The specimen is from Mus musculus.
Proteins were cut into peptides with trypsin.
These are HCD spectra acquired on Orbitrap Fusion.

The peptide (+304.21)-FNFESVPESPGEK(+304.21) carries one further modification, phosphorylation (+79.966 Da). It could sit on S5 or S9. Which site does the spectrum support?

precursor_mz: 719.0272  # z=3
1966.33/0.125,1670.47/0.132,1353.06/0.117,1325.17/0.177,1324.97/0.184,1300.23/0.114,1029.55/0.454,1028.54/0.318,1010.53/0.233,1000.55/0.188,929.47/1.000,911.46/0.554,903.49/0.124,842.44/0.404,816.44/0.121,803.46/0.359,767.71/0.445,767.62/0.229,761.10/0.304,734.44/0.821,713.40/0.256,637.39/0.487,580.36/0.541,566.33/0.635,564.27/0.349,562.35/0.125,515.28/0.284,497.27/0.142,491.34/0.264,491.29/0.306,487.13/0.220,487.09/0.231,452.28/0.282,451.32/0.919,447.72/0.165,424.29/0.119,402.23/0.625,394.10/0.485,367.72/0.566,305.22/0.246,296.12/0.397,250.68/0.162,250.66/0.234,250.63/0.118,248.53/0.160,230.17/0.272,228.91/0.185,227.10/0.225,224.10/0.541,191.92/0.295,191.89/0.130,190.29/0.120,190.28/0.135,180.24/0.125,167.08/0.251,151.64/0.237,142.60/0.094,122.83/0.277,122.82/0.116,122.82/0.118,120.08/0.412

The answer is S9, corresponding to (+304.21)-FNFESVPES(+79.97)PGEK(+304.21). Ion(s) y7²⁺ at 564.27, b5 at 929.47 and b6 at 1028.54: match for S9, no match for S5.

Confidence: secure, 99%
Ions assigned: 120.08: imm F, 227.10: int PE, 305.22: cleaved tag, 367.72: y4²⁺, 394.10: int PES(+79.97), 402.23: y5-H3PO4²⁺, 424.29: a1, 451.32: y1, 452.28: b1, 515.28: y7-H3PO4²⁺, 562.35: y2-H2O, 564.27: y7²⁺, 566.33: b2, 580.36: y2, 637.39: y3, 713.40: b3, 734.44: y4, 803.46: y5-H3PO4, 842.44: b4, 911.46: b5-H2O, 929.47: b5, 1000.55: a6, 1010.53: b6-H2O, 1028.54: b6, 1029.55: y7-H3PO4